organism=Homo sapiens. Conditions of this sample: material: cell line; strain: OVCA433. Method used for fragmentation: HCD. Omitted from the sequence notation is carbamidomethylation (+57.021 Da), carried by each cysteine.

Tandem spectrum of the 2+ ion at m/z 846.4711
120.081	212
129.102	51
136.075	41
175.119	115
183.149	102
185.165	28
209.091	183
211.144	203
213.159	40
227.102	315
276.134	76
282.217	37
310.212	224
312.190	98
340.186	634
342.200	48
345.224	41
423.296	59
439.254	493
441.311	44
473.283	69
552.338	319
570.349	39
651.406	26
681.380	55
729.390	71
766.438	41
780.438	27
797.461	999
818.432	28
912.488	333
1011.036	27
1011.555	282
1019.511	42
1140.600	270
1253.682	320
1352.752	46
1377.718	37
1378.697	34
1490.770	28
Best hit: [+42.0106]-SPLVLEVDPNIQAVR
Reliability: 99%
Formula: C75H126N20O24
Mass error: +1.3 ppm
Backbone bonds with an ion: 10 of 14
Source protein: Keratin, type II cytoskeletal 8 (KRT8, P05787)
Residues: 74-88
Organism: Homo sapiens
Measured neutral mass: 1690.928 Da
Stretches of unproven order: S1-P2, P9-I11, A13-V14
Assigned peaks:
175.119	y(1)
183.149	int PL-CO
185.165	int LV-CO
209.091	b(2)-H2O
211.144	int PL
213.159	int LV
227.102	b(2)
310.212	int PLV
312.190	a(3)
340.186	b(3)
342.200	int VLE
345.224	y(3)
423.296	int PLVL
439.254	b(4)
473.283	y(4)
552.338	b(5)
651.406	int PLVLEV
681.380	b(6)
797.461	y(7)
912.488	y(8)
1011.555	y(9)
1140.600	y(10)
1253.682	y(11)
1352.752	y(12)